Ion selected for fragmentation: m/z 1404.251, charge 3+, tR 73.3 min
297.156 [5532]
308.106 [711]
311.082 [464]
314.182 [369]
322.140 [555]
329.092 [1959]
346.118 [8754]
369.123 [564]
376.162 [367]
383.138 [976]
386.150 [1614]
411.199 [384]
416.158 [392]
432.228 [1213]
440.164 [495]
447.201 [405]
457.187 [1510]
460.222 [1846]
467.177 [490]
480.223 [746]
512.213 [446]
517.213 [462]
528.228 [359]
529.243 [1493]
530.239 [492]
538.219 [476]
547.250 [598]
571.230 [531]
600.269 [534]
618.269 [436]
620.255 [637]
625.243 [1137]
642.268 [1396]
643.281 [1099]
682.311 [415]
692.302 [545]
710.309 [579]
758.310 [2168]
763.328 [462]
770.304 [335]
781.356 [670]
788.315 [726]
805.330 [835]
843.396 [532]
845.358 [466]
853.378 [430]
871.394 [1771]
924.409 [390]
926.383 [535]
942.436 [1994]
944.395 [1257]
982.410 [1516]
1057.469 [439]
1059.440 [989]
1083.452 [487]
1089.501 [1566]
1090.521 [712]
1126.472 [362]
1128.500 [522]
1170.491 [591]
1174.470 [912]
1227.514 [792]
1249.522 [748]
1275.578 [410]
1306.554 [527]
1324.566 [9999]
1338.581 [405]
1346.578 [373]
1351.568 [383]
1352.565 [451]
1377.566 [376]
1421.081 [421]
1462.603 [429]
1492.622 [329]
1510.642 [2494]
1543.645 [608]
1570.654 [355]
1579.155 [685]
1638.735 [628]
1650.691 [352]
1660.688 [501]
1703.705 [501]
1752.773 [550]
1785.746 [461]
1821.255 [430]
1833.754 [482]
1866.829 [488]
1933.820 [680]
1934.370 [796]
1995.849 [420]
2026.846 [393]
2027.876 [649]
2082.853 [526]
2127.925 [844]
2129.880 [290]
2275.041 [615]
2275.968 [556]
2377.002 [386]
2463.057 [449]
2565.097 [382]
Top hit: NAC(cam)PQAYSYAYDDQTSTFTC(cam)NNKWPGSTHYDIAFC(cam)G [very strong]
Share of listed intensity explained: 58%; Bond coverage: 20 of 35; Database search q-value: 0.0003; Source protein: Thaumatin-like protein (DPMN_098697, A0A9D4LCL7); Organism: Dreissena polymorpha; Precursor neutral mass: 4209.731 Da
Identified fragments: 297.16 is PQA internal, 308.11 is FC(cam) internal, 322.14 is AYS internal, 329.09 is b3-NH3, 346.12 is b3, 383.14 is y3, 386.15 is C(cam)PQ internal, 416.16 is HYD internal, 457.19 is AC(cam)PQ internal, 460.22 is PQAY internal, 480.22 is PGSTH internal, 529.24 is HYDI internal, 547.25 is PQAYS internal, 571.23 is b5, 625.24 is b6-NH3, 642.27 is b6, 643.28 is PGSTHY internal, 805.33 is b7, 845.36 is y7, 982.41 is y8, 1083.45 is y9, 1126.47 is b10, 1170.49 is y10, 1227.51 is y11, 1306.55 is y12-H2O, 1324.57 is y12, 1346.58 is y23(2+), 1492.62 is b25(2+), 1510.64 is y13, 1638.74 is y14, 1703.71 is y29(2+), 1752.77 is y15, 1866.83 is y16, 2026.85 is y17, 2127.93 is y18, 2463.06 is y21

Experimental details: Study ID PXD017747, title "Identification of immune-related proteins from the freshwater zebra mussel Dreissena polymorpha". Organism of origin: Dreissena polymorpha. Protein cleavage by trypsin. Run on Q Exactive HF.